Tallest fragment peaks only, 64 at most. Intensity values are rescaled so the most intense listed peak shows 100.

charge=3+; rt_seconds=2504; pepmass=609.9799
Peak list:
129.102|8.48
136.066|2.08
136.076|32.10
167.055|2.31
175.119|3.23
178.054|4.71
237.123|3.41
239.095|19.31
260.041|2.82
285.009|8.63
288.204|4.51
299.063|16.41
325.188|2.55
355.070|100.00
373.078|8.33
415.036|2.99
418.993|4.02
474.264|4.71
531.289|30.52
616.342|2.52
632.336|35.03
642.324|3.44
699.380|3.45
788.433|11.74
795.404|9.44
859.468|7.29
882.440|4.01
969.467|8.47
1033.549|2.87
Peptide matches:
  KPGAVYTAASSYTGGELR: 0.99
Modified residues: none | Molecular formula: C80H126N22O27 | Calculated mass: 1826.9163 Da | Precursor error: +0.9 ppm | Intensity explained: 46% | Bonds covered: 10 of 17 | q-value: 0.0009 | Neutral mass: 1826.918 Da
Labelled peaks: 632.336 -> y(6), 136.076 -> imm Y, 531.289 -> y(5), 788.433 -> b(8), 795.404 -> y(7), 969.467 -> y(9), 859.468 -> b(9), 474.264 -> y(4), 288.204 -> y(2), 882.440 -> y(8), 699.380 -> b(7)-H2O, 175.119 -> y(1), 1033.549 -> b(11), 325.188 -> int(PGAV), 616.342 -> b(6)

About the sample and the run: Sample details: organism: Medusavirus; material: purified virus particles; extract: whole virion proteins, tryptic digest; genome: AP018495. The peptides come from proteins digested with trypsin. Run on Q Exactive Plus.